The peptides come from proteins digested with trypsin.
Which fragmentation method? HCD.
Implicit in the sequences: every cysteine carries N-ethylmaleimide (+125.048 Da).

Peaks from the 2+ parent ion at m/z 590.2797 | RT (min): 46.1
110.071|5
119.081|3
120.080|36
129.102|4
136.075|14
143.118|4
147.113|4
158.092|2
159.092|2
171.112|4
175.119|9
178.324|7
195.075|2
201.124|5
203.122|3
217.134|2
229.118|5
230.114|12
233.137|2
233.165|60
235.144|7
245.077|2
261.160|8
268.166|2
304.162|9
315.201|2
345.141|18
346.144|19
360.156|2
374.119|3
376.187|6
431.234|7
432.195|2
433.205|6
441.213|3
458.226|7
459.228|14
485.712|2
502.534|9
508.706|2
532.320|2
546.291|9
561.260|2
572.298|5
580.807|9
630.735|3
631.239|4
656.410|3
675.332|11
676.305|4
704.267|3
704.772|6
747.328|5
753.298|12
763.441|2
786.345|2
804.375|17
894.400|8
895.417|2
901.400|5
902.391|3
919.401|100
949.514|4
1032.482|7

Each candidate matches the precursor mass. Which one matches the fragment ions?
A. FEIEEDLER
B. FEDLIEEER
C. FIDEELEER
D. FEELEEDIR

It's C: FIDEELEER.

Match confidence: almost certain, 99%
Explained peaks:
| m/z | ion |
|---|---|
| 120.080 | imm F |
| 158.092 | y1-NH3 |
| 175.119 | y1 |
| 201.124 | int(ID-CO) |
| 229.118 | int(ID) |
| 233.165 | a2 |
| 245.077 | int(DE) |
| 261.160 | b2 |
| 304.162 | y2 |
| 374.119 | int(DEE) |
| 376.187 | b3 |
| 433.205 | y3 |
| 546.291 | y4 |
| 675.332 | y5 |
| 804.375 | y6 |
| 919.401 | y7 |
| 1032.482 | y8 |